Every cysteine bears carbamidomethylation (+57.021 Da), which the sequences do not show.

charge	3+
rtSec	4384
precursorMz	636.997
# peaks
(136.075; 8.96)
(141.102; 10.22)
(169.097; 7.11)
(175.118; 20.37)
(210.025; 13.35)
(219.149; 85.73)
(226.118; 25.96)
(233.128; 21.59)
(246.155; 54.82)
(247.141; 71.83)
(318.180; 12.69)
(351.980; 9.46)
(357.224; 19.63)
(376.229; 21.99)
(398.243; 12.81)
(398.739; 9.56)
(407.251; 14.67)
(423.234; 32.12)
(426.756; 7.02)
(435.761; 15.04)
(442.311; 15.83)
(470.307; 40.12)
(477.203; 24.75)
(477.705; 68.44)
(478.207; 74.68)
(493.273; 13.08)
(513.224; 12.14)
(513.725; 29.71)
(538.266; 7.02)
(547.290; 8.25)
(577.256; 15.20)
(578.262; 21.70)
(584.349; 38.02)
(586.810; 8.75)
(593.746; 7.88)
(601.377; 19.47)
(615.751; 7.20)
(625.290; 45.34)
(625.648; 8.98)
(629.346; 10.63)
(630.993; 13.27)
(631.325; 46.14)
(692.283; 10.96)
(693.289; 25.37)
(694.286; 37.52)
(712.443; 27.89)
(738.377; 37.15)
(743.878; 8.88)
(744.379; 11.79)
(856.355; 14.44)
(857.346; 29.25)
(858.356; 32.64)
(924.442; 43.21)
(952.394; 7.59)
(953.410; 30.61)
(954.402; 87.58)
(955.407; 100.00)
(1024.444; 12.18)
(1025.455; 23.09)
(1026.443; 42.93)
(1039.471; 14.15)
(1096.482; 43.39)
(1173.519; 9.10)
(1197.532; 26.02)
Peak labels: y(1) +R = 175.118, y(3) +FT = 423.234, y(4) +D = 538.266, y(5) +S = 625.290, y(6) +L = 738.377, y(8) +GE = 924.442, y(9) +D = 1039.471, y(10) +G = 1096.482, y(11) +T = 1197.532, b(3) +RTV = 357.224, b(4) +I = 470.307, b(5) +N = 584.349, b(6) +K = 712.443, b(7) 2+ +T = 407.251, b(8) 2+ +G = 435.761, b(9) 2+ +D = 493.273, b(14) 2+ = 743.878, b(7)-H2O 2+ = 398.243, b(7)-NH3 2+ = 398.739, b(8)-H2O 2+ = 426.756, a(4) = 442.311, parent-H2O 3+ = 630.993, parent-NH3 3+ = 631.325, b(14) 2+ isotope = 744.379
Best candidate: RTVINKTGDGELSDFTR
P(correct): 99%
Modifications: none
Share of listed intensity explained: 33%
Backbone bonds with an ion: 12 of 16
Order not fixed by the main ion series: R1-V3, G10-E11, F15-T16

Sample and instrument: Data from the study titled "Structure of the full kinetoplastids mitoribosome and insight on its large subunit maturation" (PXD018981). The study's record names Leishmania tarentolae and Trypanosoma cruzi cruzi. Cryo-EM study of mitoribosomes purified from the kinetoplastid parasites Leishmania tarentolae and Trypanosoma cruzi. Proteomics of the purified mitoribosome samples identifies their protein composition. The two species are analysed separately, without a treatment comparison. The peptides come from proteins digested with trypsin. Instrument of acquisition: Q Exactive.